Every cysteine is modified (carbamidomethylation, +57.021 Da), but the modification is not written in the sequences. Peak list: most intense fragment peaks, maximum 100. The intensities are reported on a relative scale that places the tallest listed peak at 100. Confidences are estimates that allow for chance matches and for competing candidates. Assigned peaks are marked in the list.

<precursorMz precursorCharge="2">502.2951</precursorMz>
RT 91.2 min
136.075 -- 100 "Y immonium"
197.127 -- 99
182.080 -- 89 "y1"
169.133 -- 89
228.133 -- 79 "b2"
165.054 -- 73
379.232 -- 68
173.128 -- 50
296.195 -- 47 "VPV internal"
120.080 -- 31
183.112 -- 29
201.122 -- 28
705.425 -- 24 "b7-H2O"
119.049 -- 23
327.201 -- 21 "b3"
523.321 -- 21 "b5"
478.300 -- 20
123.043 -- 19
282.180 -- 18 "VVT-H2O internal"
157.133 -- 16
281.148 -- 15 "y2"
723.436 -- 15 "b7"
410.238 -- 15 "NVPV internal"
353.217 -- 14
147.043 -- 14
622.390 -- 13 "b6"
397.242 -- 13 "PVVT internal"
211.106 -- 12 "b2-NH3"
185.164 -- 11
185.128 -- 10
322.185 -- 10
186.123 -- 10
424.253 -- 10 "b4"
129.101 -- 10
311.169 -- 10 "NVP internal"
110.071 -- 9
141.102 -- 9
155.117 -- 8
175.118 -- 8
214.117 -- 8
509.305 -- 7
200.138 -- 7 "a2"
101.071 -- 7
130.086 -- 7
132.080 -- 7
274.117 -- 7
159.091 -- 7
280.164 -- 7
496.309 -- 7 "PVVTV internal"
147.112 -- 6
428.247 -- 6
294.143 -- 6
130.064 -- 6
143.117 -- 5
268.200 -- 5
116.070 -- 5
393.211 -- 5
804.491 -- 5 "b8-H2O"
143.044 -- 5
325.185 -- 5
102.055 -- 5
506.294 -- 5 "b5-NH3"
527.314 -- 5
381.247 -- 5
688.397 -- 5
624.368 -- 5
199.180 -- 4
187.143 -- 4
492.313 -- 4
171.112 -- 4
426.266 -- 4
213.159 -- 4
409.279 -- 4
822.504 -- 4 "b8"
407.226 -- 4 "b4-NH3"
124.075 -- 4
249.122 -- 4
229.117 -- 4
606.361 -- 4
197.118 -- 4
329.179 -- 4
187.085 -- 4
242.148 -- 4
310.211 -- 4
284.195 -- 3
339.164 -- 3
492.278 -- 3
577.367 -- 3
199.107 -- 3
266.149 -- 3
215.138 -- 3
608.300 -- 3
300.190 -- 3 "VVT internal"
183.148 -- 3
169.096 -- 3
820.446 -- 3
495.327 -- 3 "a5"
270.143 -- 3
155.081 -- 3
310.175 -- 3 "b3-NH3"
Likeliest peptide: INVPVVTVY
Chance of being right: 99%
Could also be: -
Elemental formula: C48H78N10O13; Cleavages seen: 7 of 8; Observed mass: 1002.576 Da

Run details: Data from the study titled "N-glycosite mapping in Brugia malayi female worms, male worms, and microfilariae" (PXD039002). Derived from Brugia malayi. Sample conditions: material: microfilariae; time: microfilariae; treatment: PNGase F deglycosylation in 18O water; extract: total tryptic peptides (no enrichment). For digestion, trypsin was used. Fragmentation: HCD; instrument: Q Exactive.